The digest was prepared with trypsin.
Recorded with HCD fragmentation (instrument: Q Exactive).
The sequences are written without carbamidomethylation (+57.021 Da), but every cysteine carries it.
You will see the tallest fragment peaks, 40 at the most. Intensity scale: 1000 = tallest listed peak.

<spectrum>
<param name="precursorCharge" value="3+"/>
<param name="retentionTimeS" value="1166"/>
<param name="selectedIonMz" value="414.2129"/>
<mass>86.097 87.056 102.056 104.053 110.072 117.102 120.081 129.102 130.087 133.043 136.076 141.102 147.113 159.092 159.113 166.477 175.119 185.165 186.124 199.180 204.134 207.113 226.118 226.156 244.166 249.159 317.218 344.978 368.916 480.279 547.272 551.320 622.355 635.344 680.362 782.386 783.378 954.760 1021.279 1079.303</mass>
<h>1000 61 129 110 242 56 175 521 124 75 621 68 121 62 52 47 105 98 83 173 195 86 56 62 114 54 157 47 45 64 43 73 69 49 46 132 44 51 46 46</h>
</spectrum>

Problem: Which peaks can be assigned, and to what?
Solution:
86.097: imm L/I
102.056: imm E
104.053: imm M
129.102: y1-H2O
130.087: y1-NH3
136.076: imm Y
147.113: y1
159.113: y3(2+)
186.124: y2-H2O
204.134: y2
317.218: y3
480.279: y4
551.320: y5
680.362: y6

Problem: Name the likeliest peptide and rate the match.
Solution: MKETAEAYIGK
Conf.: 99%

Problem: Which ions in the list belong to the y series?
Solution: y1, y2, y3, y4, y5 and y6.

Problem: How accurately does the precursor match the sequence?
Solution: Taking 414.2129 as the calculated m/z, the error equals 0.0 ppm.